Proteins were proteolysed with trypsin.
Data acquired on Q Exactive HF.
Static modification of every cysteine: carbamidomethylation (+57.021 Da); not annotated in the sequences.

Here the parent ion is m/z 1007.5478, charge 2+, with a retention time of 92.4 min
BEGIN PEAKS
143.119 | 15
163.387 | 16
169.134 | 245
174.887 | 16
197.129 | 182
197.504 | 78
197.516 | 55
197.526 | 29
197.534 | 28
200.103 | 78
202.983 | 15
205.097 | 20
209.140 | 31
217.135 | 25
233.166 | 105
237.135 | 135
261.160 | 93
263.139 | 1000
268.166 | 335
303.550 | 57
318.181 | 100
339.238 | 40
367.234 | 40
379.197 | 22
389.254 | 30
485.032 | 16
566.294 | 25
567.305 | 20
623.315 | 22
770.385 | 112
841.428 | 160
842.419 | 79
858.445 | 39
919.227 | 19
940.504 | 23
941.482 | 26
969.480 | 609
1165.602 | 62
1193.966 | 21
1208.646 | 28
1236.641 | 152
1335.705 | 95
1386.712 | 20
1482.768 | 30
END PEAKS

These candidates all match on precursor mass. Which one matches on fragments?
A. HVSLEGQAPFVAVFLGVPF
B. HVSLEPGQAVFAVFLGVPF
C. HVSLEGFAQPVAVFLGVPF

It is C, HVSLEGFAQPVAVFLGVPF. Count the b and y ions that match: 8 for A, 7 for B and 11 for C.

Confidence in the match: confident
Ion assignments:
- int(PV-28), 169.134
- int(PV), 197.129
- int(AQ), 200.103
- int(GF), 205.097
- a2, 209.140
- int(FL-28), 233.166
- b2, 237.135
- int(FL), 261.160
- y2, 263.139
- int(PVA), 268.166
- int(AVF), 318.181
- int(PVAV), 367.234
- b5, 566.294
- b6, 623.315
- b7, 770.385
- b8, 841.428
- a9, 941.482
- b9, 969.480
- b11, 1165.602
- a12, 1208.646
- b12, 1236.641
- b13, 1335.705
- b14, 1482.768